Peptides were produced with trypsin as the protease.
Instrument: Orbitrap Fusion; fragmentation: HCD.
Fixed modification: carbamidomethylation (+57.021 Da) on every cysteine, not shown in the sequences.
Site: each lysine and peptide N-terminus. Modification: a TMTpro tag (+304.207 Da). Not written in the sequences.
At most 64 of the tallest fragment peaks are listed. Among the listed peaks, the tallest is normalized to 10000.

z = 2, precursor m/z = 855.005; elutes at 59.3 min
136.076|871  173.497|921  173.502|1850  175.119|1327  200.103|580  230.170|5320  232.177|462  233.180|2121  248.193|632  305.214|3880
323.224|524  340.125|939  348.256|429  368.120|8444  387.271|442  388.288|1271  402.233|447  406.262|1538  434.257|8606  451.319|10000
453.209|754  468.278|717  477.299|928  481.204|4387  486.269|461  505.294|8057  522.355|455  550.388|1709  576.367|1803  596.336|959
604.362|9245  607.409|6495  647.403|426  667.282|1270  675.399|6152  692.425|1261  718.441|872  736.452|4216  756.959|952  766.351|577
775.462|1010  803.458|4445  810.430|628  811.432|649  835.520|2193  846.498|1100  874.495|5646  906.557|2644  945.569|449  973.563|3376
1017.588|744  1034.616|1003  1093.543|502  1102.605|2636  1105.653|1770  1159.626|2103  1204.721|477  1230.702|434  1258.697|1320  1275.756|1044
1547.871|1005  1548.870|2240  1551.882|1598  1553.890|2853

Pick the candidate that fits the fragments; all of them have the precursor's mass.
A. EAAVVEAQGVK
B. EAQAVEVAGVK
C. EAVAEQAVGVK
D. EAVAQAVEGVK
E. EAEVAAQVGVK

It's D: EAVAQAVEGVK. b and y ions matched: 13 for A, 12 for B, 14 for C, 20 for D and 10 for E.

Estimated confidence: 99%
Annotation:
- internal AQ, 200.103
- cleaved tag, 305.214
- a1+, 406.262
- b1+, 434.257
- y1+, 451.319
- a2+, 477.299
- b2+, 505.294
- y2+, 550.388
- a3+, 576.367
- b3+, 604.362
- y3+, 607.409
- a4+, 647.403
- b4+, 675.399
- y4-H2O+, 718.441
- y4+, 736.452
- a5+, 775.462
- b5+, 803.458
- y5+, 835.520
- parent-NH3++, 846.498
- b6+, 874.495
- y6+, 906.557
- a7+, 945.569
- b7+, 973.563
- y7-NH3+, 1017.588
- y7+, 1034.616
- b8+, 1102.605
- y8+, 1105.653
- b9+, 1159.626
- y9+, 1204.721
- a10+, 1230.702
- b10+, 1258.697
- y10+, 1275.756